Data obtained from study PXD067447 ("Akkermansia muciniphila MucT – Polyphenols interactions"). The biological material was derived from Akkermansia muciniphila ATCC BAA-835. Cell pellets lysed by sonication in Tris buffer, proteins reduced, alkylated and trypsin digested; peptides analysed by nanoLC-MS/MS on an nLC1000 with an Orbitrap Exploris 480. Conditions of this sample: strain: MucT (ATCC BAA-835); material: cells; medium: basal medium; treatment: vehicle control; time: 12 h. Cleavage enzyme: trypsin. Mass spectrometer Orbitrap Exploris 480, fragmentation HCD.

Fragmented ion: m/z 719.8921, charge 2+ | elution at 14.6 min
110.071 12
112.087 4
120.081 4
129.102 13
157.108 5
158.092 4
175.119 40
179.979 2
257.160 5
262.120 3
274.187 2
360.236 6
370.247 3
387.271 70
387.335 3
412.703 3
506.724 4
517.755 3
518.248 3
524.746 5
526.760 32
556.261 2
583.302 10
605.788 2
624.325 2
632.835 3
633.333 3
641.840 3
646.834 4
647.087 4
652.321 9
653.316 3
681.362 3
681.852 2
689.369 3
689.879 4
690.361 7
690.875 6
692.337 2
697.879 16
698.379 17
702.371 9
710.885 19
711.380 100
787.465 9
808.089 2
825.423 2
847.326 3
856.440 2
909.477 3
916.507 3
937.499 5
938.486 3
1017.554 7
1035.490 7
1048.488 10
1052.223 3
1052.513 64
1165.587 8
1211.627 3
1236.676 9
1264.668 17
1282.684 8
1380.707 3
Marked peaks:
175.119 → y1
274.187 → y2
387.271 → y3
787.465 → y7
916.507 → y8
1017.554 → y9
1211.627 → y11
1282.684 → y12
641.840 → y12^2+
652.321 → b6
412.703 → b8^2+
937.499 → b9
1052.513 → b10
526.760 → b10^2+
1165.587 → b11
583.302 → b11^2+
1264.668 → b12
632.835 → b12^2+
157.108 → y1-H2O
158.092 → y1-NH3
257.160 → y2-NH3
370.247 → y3-NH3
633.333 → y12-NH3^2+
1035.490 → b10-NH3
517.755 → b10-H2O^2+
518.248 → b10-NH3^2+
624.325 → b12-NH3^2+
1236.676 → a12
710.885 → precursor-H2O^2+
711.380 → precursor-NH3^2+
110.071 → imm H
112.087 → imm R-NH3
Leading candidate: RAGHTEATIDLVR (almost certain, 99%)
Modifications: none
Elemental formula: C60H103N21O20
Intensity explained: 75%
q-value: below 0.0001
Species: Akkermansia muciniphila
Neutral mass: 1437.770 Da
Stretches of unproven order: G3-H4, A7-T8